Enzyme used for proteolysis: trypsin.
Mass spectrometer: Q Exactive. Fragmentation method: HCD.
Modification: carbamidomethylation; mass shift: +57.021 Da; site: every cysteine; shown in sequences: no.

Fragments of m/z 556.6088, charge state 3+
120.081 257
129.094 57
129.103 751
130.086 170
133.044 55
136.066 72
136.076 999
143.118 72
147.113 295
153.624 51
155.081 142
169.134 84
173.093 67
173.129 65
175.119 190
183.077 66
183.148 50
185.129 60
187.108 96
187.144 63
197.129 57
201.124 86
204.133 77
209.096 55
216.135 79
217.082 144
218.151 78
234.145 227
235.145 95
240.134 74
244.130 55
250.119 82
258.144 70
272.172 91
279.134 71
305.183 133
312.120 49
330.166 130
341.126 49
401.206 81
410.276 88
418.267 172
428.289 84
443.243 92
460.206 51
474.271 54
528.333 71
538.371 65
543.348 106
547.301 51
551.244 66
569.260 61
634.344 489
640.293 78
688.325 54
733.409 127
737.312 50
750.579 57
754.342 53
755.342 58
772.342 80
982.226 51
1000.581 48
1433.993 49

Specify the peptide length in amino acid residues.
Residues: 15.

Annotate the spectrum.
147.113: y1 +K | 234.145: y2 +S | 305.183: y3 +A | 418.267: y4 +L | 634.344: y6 +SE | 733.409: y7 +V | 772.342: b7 | 129.103: y1-H2O | 130.086: y1-NH3 | 216.135: y2-H2O | 201.124: y4-NH3 2+ | 183.077: b2-H2O | 312.120: b3-H2O | 569.260: b5-H2O | 640.293: b6-H2O | 754.342: b7-H2O | 173.093: a2 | 185.129: internal LA | 187.108: internal VS | 217.082: internal SE | 240.134: internal EK-H2O | 258.144: internal EK | 330.166: internal SEL | 401.206: internal SELA | 136.076: immonium Y

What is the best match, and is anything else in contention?
- EAEKEANYVSELASK	very high, 99%

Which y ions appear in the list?
y1, y2, y3, y4, y6 and y7.